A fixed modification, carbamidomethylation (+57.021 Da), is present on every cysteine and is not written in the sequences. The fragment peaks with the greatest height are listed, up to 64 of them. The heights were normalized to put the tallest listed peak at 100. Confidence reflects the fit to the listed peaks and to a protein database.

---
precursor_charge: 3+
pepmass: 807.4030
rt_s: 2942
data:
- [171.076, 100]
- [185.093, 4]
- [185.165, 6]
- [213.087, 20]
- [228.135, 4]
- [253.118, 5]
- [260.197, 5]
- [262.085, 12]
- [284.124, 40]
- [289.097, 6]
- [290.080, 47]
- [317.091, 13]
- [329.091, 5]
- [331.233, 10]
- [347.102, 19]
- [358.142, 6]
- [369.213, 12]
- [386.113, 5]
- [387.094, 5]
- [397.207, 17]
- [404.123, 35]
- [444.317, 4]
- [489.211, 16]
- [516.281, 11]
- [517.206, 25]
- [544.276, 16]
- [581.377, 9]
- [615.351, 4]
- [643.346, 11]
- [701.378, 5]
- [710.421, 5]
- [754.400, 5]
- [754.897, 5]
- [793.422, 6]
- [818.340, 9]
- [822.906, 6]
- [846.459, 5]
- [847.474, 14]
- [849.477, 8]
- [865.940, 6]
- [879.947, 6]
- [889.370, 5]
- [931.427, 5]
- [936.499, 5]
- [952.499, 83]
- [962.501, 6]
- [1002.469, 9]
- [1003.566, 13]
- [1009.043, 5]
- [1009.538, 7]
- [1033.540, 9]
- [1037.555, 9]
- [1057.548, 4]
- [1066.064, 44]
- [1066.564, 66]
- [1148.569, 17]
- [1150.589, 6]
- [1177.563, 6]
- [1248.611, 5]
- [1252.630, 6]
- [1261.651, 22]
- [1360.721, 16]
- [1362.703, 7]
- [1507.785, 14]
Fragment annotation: 260.197 -> y2 +IK; 331.233 -> y3 +A; 444.317 -> y4 +I; 581.377 -> y5 +H; 710.421 -> y6 +E; 847.474 -> y7 +H; 962.501 -> y8 +D; 1033.540 -> y9 +A; 1148.569 -> y10 +D; 1261.651 -> y11 +I; 1360.721 -> y12 +V; 1507.785 -> y13 +F; 754.400 -> y13^2+; 846.459 -> y15^2+ +AL; 952.499 -> y17^2+ +PD; 1009.043 -> y18^2+ +L; 1037.555 -> y19^2+ +G; 1066.064 -> y20^2+ +G; 290.080 -> b2 +[Carbamyl]-DM; 347.102 -> b3 +G; 404.123 -> b4 +G; 517.206 -> b5 +L; 1057.548 -> y20-NH3^2+; 329.091 -> b3-H2O; 386.113 -> b4-H2O; 262.085 -> a2; 489.211 -> a5; 185.093 -> int. PD-CO; 213.087 -> int. PD; 228.135 -> int. GGL; 284.124 -> int. PDA; 397.207 -> int. LPDA; 544.276 -> int. PDALF; 643.346 -> int. PDALFV; 754.897 -> y13^2+ 13C; 1009.538 -> y18^2+ 13C; 1066.564 -> y20^2+ 13C
Candidates:
#1 [Carbamyl]-DMGGLPDALFVIDADHEHIAIK (0.65)

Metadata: Experimental condition: method: data-dependent acquisition. Protease used: trypsin. The method of fragmentation was HCD.